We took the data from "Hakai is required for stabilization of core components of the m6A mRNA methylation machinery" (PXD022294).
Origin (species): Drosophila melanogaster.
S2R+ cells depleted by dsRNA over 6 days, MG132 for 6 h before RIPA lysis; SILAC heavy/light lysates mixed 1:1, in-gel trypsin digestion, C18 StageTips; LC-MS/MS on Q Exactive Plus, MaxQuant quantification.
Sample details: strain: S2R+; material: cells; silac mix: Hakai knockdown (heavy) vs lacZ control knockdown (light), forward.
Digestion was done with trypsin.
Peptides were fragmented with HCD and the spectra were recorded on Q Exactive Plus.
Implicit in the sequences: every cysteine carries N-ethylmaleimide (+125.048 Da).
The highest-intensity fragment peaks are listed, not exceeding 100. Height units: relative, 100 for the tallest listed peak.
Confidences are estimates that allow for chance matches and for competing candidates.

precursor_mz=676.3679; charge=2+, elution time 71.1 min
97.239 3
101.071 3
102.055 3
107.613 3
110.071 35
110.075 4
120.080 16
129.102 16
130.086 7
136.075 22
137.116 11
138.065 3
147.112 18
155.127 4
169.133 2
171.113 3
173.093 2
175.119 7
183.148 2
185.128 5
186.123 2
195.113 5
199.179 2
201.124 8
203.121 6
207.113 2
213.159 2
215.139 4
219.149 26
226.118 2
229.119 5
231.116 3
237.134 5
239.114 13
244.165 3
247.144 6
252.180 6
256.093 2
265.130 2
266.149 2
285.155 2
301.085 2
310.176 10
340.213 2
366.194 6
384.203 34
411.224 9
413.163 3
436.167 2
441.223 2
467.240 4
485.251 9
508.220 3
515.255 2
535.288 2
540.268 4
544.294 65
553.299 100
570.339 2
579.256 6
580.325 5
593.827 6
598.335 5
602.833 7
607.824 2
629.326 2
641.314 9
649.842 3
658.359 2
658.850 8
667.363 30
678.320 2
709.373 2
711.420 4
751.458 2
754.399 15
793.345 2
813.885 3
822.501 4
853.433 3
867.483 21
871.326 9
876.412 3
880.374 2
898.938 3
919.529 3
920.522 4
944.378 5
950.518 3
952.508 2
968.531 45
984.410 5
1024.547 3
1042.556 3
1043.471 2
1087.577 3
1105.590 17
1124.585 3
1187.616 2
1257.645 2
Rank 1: FVHTLLTETYK
ID confidence: 0.99
Monoisotopic mass: 1350.7184 Da
Precursor mass error: +2.1 ppm
Share of listed intensity explained: 74%
Cleavages seen: 10 of 10
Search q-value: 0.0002
Source protein: Ligatin (eIF2D, Q9GU72)
Location: 532-542
Organism: Drosophila melanogaster
Neutral mass: 1350.721 Da
Order not fixed by the main ion series: none
Annotated peaks: 102.055 is immonium E | 110.071 is immonium H | 120.080 is immonium F | 129.102 is y1-H2O | 130.086 is y1-NH3 | 136.075 is immonium Y | 147.112 is y1 | 215.139 is internal TL | 219.149 is a2 | 237.134 is internal VH | 239.114 is internal HT | 247.144 is b2 | 310.176 is y2 | 366.194 is b3-H2O | 384.203 is b3 | 411.224 is y3 | 467.240 is b4-H2O | 485.251 is b4 | 540.268 is y4 | 544.294 is y9-H2O^2+ | 553.299 is y9^2+ | 570.339 is a5 | 580.325 is b5-H2O | 593.827 is y10-H2O^2+ | 598.335 is b5 | 602.833 is y10^2+ | 641.314 is y5 | 667.363 is precursor-H2O^2+ | 711.420 is b6 | 754.399 is y6 | 867.483 is y7 | 950.518 is y8-H2O | 968.531 is y8 | 1024.547 is b9-H2O | 1042.556 is b9 | 1087.577 is y9-H2O | 1105.590 is y9 | 1187.616 is b10-H2O